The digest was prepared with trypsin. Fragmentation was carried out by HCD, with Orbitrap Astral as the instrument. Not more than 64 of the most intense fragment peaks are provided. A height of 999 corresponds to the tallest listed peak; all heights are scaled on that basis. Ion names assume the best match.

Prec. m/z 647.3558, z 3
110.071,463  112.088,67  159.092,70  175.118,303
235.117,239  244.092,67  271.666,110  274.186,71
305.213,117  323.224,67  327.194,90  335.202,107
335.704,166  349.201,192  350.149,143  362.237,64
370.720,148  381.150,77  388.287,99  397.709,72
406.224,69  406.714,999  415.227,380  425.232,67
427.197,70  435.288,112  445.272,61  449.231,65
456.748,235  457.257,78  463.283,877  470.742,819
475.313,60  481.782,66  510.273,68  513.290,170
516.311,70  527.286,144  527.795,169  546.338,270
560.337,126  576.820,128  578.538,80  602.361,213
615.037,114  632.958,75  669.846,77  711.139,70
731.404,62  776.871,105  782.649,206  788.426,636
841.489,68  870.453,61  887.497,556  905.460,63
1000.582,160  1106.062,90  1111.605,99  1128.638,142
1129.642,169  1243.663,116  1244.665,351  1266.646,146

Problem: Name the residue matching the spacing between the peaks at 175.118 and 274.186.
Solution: The observed gap, 99.068, agrees with the residue mass of valine (V), 99.068.

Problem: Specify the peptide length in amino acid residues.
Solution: 15 residues in total.

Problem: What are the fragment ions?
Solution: y1 +R (175.118), y2 +V (274.186), y5 +QTV (602.361), y6 +E (731.404), y7 +G (788.426), y8 +V (887.497), y9 +L (1000.582), y10 +Q (1128.638), y11 +D (1243.663), b1 +[+304.2071]-G (362.237), b2 +T (463.283), b3 +P (560.337), b4++ +H (349.201), b5++ +D (406.714), b6++ +Q (470.742), b7++ +L (527.286), b8++ +V (576.820), b10++ +GE (669.846), y10-NH3 (1111.605), b2-H2O (445.272), b5-H2O++ (397.709), a2 (435.288), int. PH (235.117), int. DQ (244.092), int. HDQ (381.150), H immonium (110.071), R-NH3 immonium (112.088), tag ion (305.213), y10 isotope (1129.642)

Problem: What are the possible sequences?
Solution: [+304.2071]-GTPHDQLVGEQTVVR
Certainty: very high, 99%

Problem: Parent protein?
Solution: Myotubularin-related protein 13 (SBF2, Q86WG5), residues 929 to 943.